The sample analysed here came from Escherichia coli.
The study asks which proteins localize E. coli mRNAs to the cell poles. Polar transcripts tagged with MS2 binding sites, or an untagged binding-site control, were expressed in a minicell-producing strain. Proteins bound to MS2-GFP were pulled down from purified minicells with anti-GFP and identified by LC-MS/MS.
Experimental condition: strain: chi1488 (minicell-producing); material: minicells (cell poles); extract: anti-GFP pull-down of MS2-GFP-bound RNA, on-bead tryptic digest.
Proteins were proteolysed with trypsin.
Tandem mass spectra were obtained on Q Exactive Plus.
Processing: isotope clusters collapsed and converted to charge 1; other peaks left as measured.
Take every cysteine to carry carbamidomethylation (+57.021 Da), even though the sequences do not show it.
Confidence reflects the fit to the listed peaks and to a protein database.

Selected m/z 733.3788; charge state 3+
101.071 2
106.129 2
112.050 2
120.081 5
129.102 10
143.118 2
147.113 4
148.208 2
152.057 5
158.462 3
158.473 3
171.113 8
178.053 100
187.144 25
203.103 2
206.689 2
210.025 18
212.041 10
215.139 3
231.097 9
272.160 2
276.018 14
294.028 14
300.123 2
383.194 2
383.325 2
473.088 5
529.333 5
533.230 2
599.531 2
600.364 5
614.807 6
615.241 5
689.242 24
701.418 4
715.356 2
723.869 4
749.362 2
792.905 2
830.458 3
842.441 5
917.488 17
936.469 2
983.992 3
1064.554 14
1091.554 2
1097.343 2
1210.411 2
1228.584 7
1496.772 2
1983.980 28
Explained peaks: y10 = 1091.554, y11 +H = 1228.584, y11^2+ = 614.807, y14^2+ +EVK = 792.905, y18 = 1983.980, b2 +TL = 215.139, b8 = 842.441, y18-17^2+ = 983.992, a2 = 187.144, imm F = 120.081
Top candidate: TLNDAVEVKHADNTLTFGPR [0.90]
Mods: none
Theoretical neutral mass: 2197.1127 Da
Share of listed intensity explained: 21%
Bonds covered: 5 of 19
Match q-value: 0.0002
From protein: Large ribosomal subunit protein uL6 (rplF, P0AG57)
Position in protein: 36-55
Species: Escherichia coli
Neutral mass: 2197.115 Da
Order not fixed by the main ion series: T1-L2, N3-V6, E7-V8, A11-R20